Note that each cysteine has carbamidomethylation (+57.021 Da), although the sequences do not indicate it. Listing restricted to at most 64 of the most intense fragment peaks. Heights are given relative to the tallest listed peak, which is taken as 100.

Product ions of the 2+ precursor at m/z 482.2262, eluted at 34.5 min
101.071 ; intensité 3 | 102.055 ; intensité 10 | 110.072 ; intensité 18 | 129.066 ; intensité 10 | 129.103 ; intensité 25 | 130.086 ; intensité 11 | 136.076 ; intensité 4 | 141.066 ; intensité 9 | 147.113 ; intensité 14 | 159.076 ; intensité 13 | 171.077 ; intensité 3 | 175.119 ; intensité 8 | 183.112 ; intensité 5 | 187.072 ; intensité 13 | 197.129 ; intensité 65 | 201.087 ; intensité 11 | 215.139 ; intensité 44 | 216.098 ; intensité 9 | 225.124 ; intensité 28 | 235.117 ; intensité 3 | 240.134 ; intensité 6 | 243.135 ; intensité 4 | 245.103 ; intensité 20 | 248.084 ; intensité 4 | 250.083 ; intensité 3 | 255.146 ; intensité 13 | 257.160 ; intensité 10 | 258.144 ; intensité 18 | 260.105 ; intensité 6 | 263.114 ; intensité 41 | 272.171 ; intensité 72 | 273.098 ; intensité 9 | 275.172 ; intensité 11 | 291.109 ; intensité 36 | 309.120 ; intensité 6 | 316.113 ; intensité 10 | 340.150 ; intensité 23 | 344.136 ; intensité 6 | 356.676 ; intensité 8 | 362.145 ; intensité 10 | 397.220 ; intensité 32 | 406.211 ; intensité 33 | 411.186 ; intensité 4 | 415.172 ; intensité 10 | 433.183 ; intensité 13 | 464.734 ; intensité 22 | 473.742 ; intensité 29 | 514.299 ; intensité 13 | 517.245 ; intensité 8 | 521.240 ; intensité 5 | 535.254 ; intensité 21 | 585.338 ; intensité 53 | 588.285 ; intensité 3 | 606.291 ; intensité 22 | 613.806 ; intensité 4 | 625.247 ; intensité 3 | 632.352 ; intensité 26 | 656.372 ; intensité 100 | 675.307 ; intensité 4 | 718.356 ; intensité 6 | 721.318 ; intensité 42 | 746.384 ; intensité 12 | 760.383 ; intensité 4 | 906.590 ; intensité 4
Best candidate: ELDAEMQK (high, 99%)
Formula: C39H66N10O16S
Calculated mass: 962.4379 Da
Precursor mass error: -0.1 ppm
Share of listed intensity explained: 32%
Bond coverage: 6 of 7
Organism: Drosophila melanogaster
Identified fragments:
101.07	imm. Q
102.06	a1
129.10	y1-H2O
130.09	y1-NH3
147.11	y1
215.14	a2
225.12	b2-H2O
243.14	b2
257.16	y2-H2O
258.14	y2-NH3
275.17	y2
316.11	int. DAE
340.15	b3-H2O
406.21	y3
411.19	b4-H2O
517.25	y4-H2O
535.25	y4
588.29	y5-H2O
606.29	y5
721.32	y6

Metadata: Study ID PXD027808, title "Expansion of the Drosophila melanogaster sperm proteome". The material is from Drosophila melanogaster. The sample: strain: w1118; material: sperm from seminal vesicles; time: 7 days old; medium: cornmeal medium. Cleaved with trypsin. Instrument for these spectra: Q Exactive.